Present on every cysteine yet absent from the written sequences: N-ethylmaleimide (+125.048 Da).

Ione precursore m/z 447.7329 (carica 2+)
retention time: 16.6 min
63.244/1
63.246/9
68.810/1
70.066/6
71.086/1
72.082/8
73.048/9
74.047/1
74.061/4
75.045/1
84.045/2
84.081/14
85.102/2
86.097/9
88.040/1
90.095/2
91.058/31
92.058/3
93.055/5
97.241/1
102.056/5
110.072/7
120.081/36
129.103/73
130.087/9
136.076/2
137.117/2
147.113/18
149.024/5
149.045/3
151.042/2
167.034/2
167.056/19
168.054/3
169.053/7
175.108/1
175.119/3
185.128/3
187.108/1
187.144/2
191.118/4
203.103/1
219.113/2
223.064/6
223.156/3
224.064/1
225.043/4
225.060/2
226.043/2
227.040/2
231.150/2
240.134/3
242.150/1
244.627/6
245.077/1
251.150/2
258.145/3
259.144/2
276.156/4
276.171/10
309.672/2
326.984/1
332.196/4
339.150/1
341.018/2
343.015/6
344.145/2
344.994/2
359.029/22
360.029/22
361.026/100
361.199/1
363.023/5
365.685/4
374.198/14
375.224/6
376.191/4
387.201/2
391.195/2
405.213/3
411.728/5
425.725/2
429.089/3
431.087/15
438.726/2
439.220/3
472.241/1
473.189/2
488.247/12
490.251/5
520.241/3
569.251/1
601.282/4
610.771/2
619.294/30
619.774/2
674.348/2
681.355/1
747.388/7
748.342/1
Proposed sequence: FKEDVEK - 99%
Mods: none; Chemical formula: C40H63N9O14; Precursor mass error: +2.0 ppm; Bond coverage: 6 of 6; Organism: Drosophila melanogaster; Observed mass: 893.451 Da; Residues whose order the peaks leave open: none
Peaks accounted for:
  72.082 imm(V)
  84.045 imm(E-18)
  84.081 imm(K-17)
  88.040 imm(D)
  102.056 imm(E)
  120.081 imm(F)
  129.103 y1-18
  130.087 y1-17
  147.113 y1
  258.145 y2-18
  259.144 b2-17
  276.156 y2
  276.171 b2
  344.145 int EDV
  365.685 y6-17(2+)
  374.198 y6(2+)
  375.224 y3
  387.201 b3-18
  405.213 b3
  438.726 parent-18(2+)
  439.220 parent-17(2+)
  472.241 y4-18
  473.189 int EDVE
  490.251 y4
  520.241 b4
  601.282 y5-18
  619.294 y5
  747.388 y6

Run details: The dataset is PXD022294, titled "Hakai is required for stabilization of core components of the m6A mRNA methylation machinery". The analysed material came from Drosophila melanogaster. Sample details: strain: S2R+; material: cells; silac mix: Hakai knockdown (heavy) vs lacZ control knockdown (light), forward. The protease here was trypsin. MS instrument: Q Exactive Plus | fragmentation: HCD.